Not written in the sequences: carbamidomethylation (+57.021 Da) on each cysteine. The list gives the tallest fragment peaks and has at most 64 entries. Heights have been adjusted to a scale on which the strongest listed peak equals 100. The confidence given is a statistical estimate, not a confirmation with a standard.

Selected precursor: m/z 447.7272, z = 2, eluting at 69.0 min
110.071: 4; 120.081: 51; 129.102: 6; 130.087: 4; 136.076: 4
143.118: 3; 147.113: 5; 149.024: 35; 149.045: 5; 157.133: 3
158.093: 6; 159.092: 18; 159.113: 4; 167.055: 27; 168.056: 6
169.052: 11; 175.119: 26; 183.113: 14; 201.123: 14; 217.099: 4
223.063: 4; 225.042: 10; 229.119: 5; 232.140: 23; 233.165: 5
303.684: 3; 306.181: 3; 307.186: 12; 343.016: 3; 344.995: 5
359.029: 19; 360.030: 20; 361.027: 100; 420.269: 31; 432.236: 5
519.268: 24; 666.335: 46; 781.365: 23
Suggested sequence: LDFSAWR
Reliability: 0.99
Modifications: none
Explained intensity: 37%
Bonds covered: 5 of 6
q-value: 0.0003
Precursor neutral mass: 893.440 Da
Order not shown by the fragments: A5-W6
Peak annotations: 120.081 = Imm-F, 158.093 = y(1)-NH3, 159.092 = Imm-W, 175.119 = y(1), 201.123 = a(2), 229.119 = b(2), 432.236 = y(3), 519.268 = y(4), 666.335 = y(5), 781.365 = y(6)

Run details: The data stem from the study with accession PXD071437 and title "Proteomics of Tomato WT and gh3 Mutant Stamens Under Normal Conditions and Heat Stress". The sample is from Solanum lycopersicum. Proteomes of tomato Micro-Tom wild type and gh3 mutant stamens are compared. Stamens from 10 mm buds were sampled under normal conditions and after 5 days of heat stress. The design tests genotype and heat effects. The sample: strain: Micro-Tom; material: stamens from 10 mm floral buds. The digestion used trypsin. The instrument was Q Exactive.